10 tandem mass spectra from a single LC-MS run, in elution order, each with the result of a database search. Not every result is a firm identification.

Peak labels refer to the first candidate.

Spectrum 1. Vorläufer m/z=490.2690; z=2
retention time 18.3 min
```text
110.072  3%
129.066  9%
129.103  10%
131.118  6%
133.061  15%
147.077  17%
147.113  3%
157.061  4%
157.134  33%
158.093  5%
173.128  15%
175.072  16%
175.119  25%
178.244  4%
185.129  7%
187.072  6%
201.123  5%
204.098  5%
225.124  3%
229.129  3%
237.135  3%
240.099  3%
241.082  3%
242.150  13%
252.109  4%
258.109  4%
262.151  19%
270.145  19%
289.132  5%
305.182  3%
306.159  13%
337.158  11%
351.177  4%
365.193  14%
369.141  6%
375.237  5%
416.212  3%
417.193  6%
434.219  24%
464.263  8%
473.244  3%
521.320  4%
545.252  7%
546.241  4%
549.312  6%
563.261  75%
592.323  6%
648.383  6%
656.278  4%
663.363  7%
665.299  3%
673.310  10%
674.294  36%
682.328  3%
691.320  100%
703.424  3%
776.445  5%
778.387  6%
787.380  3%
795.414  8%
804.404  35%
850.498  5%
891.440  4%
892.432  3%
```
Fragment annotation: 133.061 is y1 +N | 204.098 is y2 +A | 682.328 is y6 | 795.414 is y7 +I | 185.129 is b2 +AI | 549.312 is b5 +INH | 648.383 is b6 +V | 776.445 is b7 +Q | 187.072 is y2-NH3 | 665.299 is y6-NH3 | 778.387 is y7-NH3 | 157.134 is a2 | 521.320 is a5 | 110.072 is imm H
Sequence: AIINHVQAN
Estimated confidence: strong
Molecular formula: C42H70N14O13; Theoretical neutral mass: 978.5247 Da

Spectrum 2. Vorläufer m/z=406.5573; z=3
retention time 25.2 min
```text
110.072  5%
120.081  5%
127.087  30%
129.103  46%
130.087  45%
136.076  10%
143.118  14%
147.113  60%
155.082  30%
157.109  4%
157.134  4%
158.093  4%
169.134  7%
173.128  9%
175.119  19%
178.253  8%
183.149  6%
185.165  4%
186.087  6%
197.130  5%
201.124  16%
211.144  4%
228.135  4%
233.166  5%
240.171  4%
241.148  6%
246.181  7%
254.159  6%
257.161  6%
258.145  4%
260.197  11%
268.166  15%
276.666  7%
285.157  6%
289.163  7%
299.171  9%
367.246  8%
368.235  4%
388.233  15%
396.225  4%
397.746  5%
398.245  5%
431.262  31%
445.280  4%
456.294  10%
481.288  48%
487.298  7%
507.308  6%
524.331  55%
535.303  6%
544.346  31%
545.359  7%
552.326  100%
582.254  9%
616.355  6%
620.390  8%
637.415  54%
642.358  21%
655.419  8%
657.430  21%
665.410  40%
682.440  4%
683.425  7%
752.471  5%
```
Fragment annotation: 175.119 is y1 +R | 289.163 is y2 +N | 388.233 is y3 +V | 487.298 is y4 +V | 258.145 is b2 +KE | 157.109 is y1-H2O | 158.093 is y1-NH3
Sequence: KETIEEVVNR isolated at M+1
Estimated confidence: moderate

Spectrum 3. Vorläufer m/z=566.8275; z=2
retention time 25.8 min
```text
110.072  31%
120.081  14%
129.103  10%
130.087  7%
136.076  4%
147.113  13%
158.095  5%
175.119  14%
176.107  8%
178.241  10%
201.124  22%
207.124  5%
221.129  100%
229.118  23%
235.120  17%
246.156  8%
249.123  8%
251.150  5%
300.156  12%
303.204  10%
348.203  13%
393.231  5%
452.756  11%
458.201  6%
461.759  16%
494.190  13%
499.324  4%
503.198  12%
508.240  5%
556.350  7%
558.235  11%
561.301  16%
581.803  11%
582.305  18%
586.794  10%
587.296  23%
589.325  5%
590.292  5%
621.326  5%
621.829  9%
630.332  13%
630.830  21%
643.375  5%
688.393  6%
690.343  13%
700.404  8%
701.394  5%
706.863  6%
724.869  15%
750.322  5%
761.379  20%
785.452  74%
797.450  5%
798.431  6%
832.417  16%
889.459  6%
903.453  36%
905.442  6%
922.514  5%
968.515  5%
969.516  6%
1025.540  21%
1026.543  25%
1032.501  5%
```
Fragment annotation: 175.119 is y1 +R | 246.156 is y2 +A | 589.325 is y5 +TIE | 688.393 is y6 +V | 785.452 is y7 +P | 393.231 is y7++ | 922.514 is y8 +H | 461.759 is y8++ | 348.203 is b3 +PLH | 158.095 is y1-NH3 | 452.756 is y8-H2O++ | 110.072 is imm H
Sequence: PLHPVTIEAR
Estimated confidence: very strong
Molecular formula: C51H85N15O14; Theoretical neutral mass: 1131.6400 Da

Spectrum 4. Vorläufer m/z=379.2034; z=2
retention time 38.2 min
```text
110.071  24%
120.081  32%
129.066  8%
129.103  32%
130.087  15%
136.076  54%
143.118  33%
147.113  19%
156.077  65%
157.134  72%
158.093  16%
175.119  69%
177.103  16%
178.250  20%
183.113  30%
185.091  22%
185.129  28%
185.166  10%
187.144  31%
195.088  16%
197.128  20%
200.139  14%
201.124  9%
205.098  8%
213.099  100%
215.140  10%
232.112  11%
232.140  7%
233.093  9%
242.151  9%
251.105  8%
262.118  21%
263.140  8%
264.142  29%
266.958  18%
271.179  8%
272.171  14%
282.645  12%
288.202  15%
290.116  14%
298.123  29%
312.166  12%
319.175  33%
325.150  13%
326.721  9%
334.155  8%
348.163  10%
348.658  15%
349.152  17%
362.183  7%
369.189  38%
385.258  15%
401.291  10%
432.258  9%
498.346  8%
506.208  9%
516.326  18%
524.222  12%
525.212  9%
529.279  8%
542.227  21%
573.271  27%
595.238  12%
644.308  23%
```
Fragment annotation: 156.077 is y1 +H | 213.099 is y2 +G | 312.166 is y3 +V | 369.189 is y4 +G | 185.129 is b2 +LA | 242.151 is b3 +G | 195.088 is y2-H2O | 157.134 is a2 | 262.118 is internal GFG | 110.071 is imm H | 120.081 is imm F
Sequence: LAGFGVGH
Estimated confidence: very strong
Molecular formula: C35H52N10O9; Theoretical neutral mass: 756.3919 Da

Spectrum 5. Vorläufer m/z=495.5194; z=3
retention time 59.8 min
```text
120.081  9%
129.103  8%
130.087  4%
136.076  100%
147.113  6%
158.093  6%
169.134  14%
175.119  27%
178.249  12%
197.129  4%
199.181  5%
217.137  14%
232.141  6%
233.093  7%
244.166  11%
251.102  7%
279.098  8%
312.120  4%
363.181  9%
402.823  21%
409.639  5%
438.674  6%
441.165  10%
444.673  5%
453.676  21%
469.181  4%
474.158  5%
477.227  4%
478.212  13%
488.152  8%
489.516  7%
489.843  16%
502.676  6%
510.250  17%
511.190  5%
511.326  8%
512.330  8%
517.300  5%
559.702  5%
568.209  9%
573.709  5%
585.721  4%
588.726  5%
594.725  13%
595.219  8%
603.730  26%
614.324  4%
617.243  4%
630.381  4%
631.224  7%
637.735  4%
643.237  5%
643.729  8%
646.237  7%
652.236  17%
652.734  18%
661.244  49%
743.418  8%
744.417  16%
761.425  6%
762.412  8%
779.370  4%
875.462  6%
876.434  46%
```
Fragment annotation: 175.119 is y1 +R | 232.141 is y2 +G | 363.181 is y3 +M | 510.250 is y4 +F | 511.190 is y9++ | 568.209 is y10++ +N | 603.730 is y11++ +A | 402.823 is y11+++ | 661.244 is y12++ +D | 441.165 is y12+++ | 279.098 is b2 +YD | 158.093 is y1-NH3 | 502.676 is y9-NH3++ | 559.702 is y10-NH3++ | 594.725 is y11-H2O++ | 595.219 is y11-NH3++ | 652.236 is y12-H2O++ | 652.734 is y12-NH3++ | 251.102 is a2 | 489.516 is parent-H2O+++ | 489.843 is parent-NH3+++ | 120.081 is imm F | 136.076 is imm Y
Sequence: YDANDASAEFMGR + a calcium ion in place of two protons (+37.947 Da) (site open)
Estimated confidence: strong

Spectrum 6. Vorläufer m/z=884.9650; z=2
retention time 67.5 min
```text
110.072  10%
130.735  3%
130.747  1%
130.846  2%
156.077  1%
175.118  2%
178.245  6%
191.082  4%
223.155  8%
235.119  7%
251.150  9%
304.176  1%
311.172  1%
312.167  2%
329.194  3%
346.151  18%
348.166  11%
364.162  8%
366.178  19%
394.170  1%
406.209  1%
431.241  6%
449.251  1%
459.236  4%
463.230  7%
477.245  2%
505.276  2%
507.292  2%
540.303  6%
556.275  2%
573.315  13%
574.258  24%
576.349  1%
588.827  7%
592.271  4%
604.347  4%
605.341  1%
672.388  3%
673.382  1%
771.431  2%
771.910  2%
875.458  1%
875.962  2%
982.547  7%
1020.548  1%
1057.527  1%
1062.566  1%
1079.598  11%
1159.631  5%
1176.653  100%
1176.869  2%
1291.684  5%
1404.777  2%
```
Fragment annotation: 175.118 is y1 +R | 329.194 is y3 +PG | 573.315 is y5 +PF | 672.388 is y6 +V | 982.547 is y9 +PNV | 1079.598 is y10 +P | 540.303 is y10++ | 1176.653 is y11 +P | 588.827 is y11++ | 1291.684 is y12 +D | 1404.777 is y13 +L | 364.162 is b3 +EPH | 477.245 is b4 +L | 592.271 is b5 +D | 312.167 is y3-NH3 | 1062.566 is y10-NH3 | 1159.631 is y11-NH3 | 346.151 is b3-H2O | 459.236 is b4-H2O | 574.258 is b5-H2O | 449.251 is a4 | 875.458 is parent-H2O++ | 875.962 is parent-NH3++ | 223.155 is internal HL-CO | 235.119 is internal PH | 251.150 is internal HL | 311.172 is internal PNV | 366.178 is internal HLD | 406.209 is internal PPPN | 463.230 is internal PHLD | 505.276 is internal PPPNV | 507.292 is internal PPNVV | 604.347 is internal PPPNVV | 110.072 is imm H
Sequence: EPHLDPPPNVVPFPGR isolated at M+1
Estimated confidence: very strong
Molecular formula: C82H122N22O22; Theoretical neutral mass: 1766.9104 Da

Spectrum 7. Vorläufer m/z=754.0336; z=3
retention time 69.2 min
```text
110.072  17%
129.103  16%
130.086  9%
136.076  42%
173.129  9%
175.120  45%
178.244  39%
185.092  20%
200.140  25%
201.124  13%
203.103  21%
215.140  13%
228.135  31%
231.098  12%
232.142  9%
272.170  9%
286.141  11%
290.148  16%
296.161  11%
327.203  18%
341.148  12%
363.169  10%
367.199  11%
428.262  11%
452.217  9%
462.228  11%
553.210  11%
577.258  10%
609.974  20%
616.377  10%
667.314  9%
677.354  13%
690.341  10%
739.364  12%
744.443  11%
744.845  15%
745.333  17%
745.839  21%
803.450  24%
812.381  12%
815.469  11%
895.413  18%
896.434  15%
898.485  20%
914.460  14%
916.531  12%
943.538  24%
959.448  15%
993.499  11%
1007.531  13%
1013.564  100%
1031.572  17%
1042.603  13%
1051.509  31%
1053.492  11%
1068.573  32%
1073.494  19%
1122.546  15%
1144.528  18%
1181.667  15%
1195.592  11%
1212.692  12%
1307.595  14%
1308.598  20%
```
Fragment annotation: 175.120 is y1 +R | 616.377 is y6 | 744.443 is y7 +Q | 815.469 is y8 +A | 943.538 is y9 +Q | 1042.603 is y10 +V | 1212.692 is y12 +GI | 914.460 is y17++ | 231.098 is b2 +TE | 553.210 is b10++ | 203.103 is a2 | 110.072 is imm H
Sequence: TETTPDDIHGIVQAQGVLTAR with a calcium ion in place of two protons (+37.947 Da) (unlocalised)
Estimated confidence: strong

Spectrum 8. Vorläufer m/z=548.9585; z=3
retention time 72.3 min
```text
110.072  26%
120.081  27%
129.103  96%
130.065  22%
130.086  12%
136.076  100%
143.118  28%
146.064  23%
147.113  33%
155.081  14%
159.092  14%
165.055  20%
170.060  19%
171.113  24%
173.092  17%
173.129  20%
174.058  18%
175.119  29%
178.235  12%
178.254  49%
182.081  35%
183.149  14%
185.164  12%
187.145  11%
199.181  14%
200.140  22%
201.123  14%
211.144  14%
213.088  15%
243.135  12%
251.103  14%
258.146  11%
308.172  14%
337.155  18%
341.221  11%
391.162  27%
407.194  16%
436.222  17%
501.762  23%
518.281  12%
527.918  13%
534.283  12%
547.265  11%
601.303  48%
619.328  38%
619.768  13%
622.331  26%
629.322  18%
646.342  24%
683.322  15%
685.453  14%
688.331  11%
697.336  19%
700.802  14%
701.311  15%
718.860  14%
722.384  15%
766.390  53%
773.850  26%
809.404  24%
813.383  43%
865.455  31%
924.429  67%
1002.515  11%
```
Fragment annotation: 175.119 is y1 +R | 619.328 is y5 | 766.390 is y6 +F | 865.455 is y7 +V | 1002.515 is y8 +H | 501.762 is y8++ | 622.331 is y11++ +AGI | 722.384 is y13++ +SL | 601.303 is y5-H2O | 173.092 is a2 | 308.172 is internal GIH | 110.072 is imm H | 120.081 is imm F | 136.076 is imm Y
Sequence: EASLAGIHVFPYSPR isolated at M+1
Estimated confidence: very strong
Molecular formula: C76H114N20O21; Theoretical neutral mass: 1642.8467 Da

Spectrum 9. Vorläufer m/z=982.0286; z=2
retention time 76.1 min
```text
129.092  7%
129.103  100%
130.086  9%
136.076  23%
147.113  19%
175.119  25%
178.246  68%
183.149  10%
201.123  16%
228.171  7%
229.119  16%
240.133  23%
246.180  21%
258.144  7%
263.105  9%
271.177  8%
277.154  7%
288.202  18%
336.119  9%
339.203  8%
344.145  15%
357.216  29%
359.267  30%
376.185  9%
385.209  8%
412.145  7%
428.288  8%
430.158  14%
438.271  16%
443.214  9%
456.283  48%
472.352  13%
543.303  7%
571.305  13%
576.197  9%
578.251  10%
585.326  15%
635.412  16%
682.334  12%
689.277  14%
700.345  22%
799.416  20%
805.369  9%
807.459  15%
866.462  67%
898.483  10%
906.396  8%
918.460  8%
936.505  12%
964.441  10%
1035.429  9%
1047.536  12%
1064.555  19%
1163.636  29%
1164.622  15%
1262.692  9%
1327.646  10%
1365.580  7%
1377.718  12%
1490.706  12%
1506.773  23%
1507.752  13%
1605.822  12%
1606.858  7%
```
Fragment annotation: 147.113 is y1 +K | 246.180 is y2 +V | 359.267 is y3 +L | 472.352 is y4 +I | 635.412 is y5 +Y | 807.459 is y7 +GD | 936.505 is y8 +E | 1064.555 is y9 +Q | 1163.636 is y10 +V | 1262.692 is y11 +V | 1377.718 is y12 +D | 1506.773 is y13 +E | 1605.822 is y14 +V | 229.119 is b2 +VE | 357.216 is b3 +K | 456.283 is b4 +V | 585.326 is b5 +E | 700.345 is b6 +D | 799.416 is b7 +V | 898.483 is b8 +V | 1327.646 is b12 | 1490.706 is b13 +Y | 129.103 is y1-H2O | 130.086 is y1-NH3 | 228.171 is y2-H2O | 1047.536 is y9-NH3 | 339.203 is b3-H2O | 438.271 is b4-H2O | 682.334 is b6-H2O | 201.123 is a2 | 428.288 is a4 | 240.133 is internal EK-H2O | 258.144 is internal EK | 277.154 is internal YI | 336.119 is internal GDY | 344.145 is internal VED | 430.158 is internal QEGD | 443.214 is internal VEDV | 136.076 is imm Y
Sequence: VEKVEDVVQEGDYILVK isolated at M+1
Estimated confidence: very strong
Molecular formula: C88H144N20O30; Theoretical neutral mass: 1961.0357 Da

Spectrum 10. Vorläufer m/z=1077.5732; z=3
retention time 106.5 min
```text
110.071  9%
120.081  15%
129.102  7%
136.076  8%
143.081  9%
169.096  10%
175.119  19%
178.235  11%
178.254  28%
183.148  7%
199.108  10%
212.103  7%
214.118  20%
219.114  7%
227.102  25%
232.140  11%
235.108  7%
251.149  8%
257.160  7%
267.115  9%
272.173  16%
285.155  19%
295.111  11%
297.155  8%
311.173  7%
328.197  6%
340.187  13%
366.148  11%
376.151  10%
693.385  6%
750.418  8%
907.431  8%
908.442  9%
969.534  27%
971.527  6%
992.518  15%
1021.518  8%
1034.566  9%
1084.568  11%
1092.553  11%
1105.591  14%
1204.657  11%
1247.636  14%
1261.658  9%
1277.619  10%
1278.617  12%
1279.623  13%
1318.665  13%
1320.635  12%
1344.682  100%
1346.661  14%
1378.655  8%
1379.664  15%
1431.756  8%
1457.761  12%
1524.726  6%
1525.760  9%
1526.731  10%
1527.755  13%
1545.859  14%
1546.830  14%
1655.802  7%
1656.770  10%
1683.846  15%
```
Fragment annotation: 175.119 is y1 +R | 969.534 is y7 | 1084.568 is y8 +D | 1247.636 is y9 +Y | 1344.682 is y10 +P | 1457.761 is y11 +L | 1683.846 is y13 +PE | 143.081 is b2 +AA | 214.118 is b3 +A | 285.155 is b4 +A | 992.518 is b11 | 1105.591 is b12 +I | 1204.657 is b13 +V | 1545.859 is b17 | 257.160 is y4-NH3++ | 340.187 is internal PEL | 376.151 is internal PYD | 110.071 is imm H | 136.076 is imm Y
Sequence: AAAAAGVTEIHIVGGLNPELPYDYYLELIR isolated at M+2
Estimated confidence: strong
Other contenders: AAAAAGVTEIHIVGGLN[Deamidated]PELPYDYYLELIR isolated at M+1 (very weak)
Molecular formula: C149H230N36O44; Theoretical neutral mass: 3227.6867 Da

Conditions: Material from Moorella thermoacetica ATCC 39073 was analysed. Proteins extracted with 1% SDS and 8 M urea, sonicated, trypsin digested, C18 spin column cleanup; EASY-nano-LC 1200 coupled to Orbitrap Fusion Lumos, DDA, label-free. Sample details: strain: ATCC 39073. Peptides were produced with trypsin as the protease. Precursors were fragmented using HCD; instrument: Orbitrap Fusion Lumos.